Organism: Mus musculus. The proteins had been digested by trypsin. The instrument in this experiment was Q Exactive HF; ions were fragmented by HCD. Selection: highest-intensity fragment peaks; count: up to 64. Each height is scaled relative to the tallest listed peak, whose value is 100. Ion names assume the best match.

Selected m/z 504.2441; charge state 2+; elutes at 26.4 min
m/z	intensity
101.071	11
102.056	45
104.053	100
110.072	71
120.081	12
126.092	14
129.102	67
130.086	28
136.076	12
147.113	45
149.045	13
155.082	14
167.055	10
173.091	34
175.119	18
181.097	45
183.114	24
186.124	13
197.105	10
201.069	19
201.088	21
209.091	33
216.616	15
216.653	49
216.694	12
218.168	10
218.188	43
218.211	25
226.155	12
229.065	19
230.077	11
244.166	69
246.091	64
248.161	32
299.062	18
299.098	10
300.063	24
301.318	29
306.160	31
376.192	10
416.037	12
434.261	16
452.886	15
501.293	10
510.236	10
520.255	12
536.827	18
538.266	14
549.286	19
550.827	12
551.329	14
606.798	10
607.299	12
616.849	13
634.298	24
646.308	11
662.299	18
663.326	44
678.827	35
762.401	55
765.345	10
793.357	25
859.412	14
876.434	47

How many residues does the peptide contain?
9 residues long.

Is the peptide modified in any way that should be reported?
Nope.

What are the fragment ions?
y1 (147.113), y2 (248.161), y4 (434.261), y5 (549.286), y6 (663.326), y7 (762.401), y8 (876.434), b2 (246.091), y1-H2O (129.102), y1-NH3 (130.086), y6-NH3 (646.308), y8-NH3 (859.412), b2-NH3 (229.065), M immonium (104.053)

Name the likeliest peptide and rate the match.
MNVNDSVTK
Conf.: 99%

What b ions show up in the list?
b2.